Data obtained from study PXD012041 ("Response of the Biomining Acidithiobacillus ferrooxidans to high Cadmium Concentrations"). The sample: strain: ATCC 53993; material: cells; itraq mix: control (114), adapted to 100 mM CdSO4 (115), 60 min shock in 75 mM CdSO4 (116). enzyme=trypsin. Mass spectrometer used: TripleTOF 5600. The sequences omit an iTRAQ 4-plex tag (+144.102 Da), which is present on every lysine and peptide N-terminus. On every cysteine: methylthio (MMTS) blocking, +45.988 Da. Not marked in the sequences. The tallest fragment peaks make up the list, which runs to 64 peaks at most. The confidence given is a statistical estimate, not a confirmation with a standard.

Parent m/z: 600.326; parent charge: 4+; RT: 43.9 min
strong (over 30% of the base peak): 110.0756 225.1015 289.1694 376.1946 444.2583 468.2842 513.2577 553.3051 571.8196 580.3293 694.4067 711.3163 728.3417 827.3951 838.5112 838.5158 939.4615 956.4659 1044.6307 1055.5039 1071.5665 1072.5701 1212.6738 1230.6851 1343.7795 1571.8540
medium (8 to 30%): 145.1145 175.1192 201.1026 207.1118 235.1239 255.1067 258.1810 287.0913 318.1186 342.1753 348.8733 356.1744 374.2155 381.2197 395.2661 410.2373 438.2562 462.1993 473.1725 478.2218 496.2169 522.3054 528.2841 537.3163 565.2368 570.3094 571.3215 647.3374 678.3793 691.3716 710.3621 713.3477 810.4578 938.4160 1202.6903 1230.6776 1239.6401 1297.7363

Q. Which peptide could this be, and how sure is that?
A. LHKGNPHSALVEVQSHSGGR (prob. 0.99)

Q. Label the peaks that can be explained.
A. y4 376.1946; b8^2 580.3293; y10 1055.5039; b9 1230.6851; b5 838.5158; b9-H2O 1212.6738; y7-NH3 711.3163; y7 728.3417; y5 513.2577; b10 1343.7795; b8-NH3^2 571.8196; y9 956.4659; b6^2 468.2842; y1 175.1192; y12 1239.6401; b8-H2O^2 571.3215; y5-NH3 496.2169

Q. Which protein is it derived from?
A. Large ribosomal subunit protein uL2 (rplB, B5ELY2), residues 24 to 43.